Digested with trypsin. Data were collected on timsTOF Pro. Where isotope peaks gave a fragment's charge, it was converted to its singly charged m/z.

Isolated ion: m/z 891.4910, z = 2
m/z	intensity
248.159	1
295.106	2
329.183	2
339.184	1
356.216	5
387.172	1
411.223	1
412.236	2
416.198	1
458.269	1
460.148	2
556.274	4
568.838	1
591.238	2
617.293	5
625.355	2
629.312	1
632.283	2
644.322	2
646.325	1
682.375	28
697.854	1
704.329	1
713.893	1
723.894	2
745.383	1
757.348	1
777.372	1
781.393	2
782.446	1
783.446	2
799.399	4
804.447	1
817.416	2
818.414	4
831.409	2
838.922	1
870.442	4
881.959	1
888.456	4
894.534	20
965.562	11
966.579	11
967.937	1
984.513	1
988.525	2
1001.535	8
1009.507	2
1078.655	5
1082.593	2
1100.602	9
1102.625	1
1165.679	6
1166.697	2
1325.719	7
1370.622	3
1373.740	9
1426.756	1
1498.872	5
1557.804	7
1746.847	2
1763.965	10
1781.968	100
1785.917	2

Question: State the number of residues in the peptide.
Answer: The peptide is 15 residues long.

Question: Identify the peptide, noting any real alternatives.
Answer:
  LLETC[Carbamidomethyl]SIALVGK[hydroxyisobutyryl]YTK, 90%

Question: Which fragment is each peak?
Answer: 248.159 y2 +TK; 411.223 y3 +Y; 625.355 y4 +K[hydroxyisobutyryl]; 682.375 y5 +G; 894.534 y7 +LV; 965.562 y8 +A; 1078.655 y9 +I; 1165.679 y10 +S; 1325.719 y11 +C[Carbamidomethyl]; 1426.756 y12 +T; 713.893 y12^2; 356.216 b3 +LLE; 617.293 b5 +TC[Carbamidomethyl]; 704.329 b6 +S; 817.416 b7 +I; 888.456 b8 +A; 1001.535 b9 +L; 1100.602 b10 +V; 799.399 b7-18; 870.442 b8-18; 1082.593 b10-18; 1781.968 prec

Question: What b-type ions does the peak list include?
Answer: b3, b5, b6, b7, b8, b9 and b10.

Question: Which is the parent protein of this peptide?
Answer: CTP synthase 1 (Ctps1, P70698), residues 295 to 309.